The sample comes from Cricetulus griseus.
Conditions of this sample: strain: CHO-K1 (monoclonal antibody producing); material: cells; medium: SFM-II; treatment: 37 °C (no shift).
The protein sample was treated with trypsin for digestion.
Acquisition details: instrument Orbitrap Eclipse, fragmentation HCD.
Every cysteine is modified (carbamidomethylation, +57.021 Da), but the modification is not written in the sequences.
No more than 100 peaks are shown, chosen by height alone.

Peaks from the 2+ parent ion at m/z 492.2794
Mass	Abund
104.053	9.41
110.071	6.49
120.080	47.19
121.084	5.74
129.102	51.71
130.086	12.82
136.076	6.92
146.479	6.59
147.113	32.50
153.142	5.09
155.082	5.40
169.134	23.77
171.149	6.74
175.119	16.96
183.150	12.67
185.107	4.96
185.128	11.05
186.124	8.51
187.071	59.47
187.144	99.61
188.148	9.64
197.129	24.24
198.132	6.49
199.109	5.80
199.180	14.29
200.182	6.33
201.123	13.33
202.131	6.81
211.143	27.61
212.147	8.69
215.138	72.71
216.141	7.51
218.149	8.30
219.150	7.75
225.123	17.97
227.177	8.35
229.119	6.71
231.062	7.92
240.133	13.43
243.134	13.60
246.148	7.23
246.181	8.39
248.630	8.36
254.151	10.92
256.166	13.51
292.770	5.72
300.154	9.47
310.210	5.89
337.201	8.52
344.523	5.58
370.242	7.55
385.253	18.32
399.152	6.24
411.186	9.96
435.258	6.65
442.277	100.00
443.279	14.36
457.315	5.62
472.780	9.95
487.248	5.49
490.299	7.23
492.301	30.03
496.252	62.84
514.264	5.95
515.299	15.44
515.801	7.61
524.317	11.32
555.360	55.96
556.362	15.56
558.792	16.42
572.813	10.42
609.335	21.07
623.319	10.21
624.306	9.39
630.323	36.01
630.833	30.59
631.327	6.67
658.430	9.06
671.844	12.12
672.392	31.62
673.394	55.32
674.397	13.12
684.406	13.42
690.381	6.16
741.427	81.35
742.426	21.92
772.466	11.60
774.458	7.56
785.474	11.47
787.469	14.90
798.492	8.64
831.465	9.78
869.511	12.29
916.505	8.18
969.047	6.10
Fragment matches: y1 at 175.12, y3 at 385.25, y4 at 442.28, y5 at 555.36, y6 at 684.41, y7 at 741.43, b2 at 243.13, b3 at 300.15, b2-H2O at 225.12, b4-H2O at 411.19, a2 at 215.14, a2 iso1 at 216.14, y4 iso1 at 443.28, y5 iso1 at 556.36, y7 iso1 at 742.43
Peptide candidates:
* ELGELGPLR, firm, 99%
Error: -0.5 ppm | Explained intensity: 28% | Measured neutral mass: 982.544 Da | Residues whose order the peaks leave open: E1-L2, P7-L8